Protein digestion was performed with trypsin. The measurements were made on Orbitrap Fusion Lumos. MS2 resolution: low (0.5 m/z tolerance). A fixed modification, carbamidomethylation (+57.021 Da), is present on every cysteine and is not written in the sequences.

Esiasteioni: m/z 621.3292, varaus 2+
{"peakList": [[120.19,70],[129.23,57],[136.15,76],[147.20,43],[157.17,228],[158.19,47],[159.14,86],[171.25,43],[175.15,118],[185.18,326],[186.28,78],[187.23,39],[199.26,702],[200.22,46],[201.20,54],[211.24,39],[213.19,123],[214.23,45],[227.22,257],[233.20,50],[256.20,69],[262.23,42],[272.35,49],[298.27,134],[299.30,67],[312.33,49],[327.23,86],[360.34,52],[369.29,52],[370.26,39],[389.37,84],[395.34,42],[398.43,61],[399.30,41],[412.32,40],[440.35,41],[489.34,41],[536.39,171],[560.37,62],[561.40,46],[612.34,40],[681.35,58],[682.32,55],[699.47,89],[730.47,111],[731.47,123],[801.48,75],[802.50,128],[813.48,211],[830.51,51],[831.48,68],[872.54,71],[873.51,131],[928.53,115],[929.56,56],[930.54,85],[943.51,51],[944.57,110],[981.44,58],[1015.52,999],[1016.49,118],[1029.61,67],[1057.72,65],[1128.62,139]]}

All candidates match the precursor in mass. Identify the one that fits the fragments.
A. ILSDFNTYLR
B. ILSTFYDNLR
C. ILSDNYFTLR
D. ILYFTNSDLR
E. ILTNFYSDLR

Selected: C, ILSDNYFTLR. Count the b and y ions that match: 6 for A, 5 for B, 9 for C, 4 for D and 5 for E.

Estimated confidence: almost certain, 99%
Ion assignments:
120.19,Imm-F
136.15,Imm-Y
157.17,y1-H2O
175.15,y1
199.26,a2
227.22,b2
389.37,y3
536.39,y4
612.34,prec-H2O^2
681.35,y5-H2O
699.47,y5
813.48,y6
928.53,y7
929.56,y7 M+1
1015.52,y8
1016.49,y8 M+1
1128.62,y9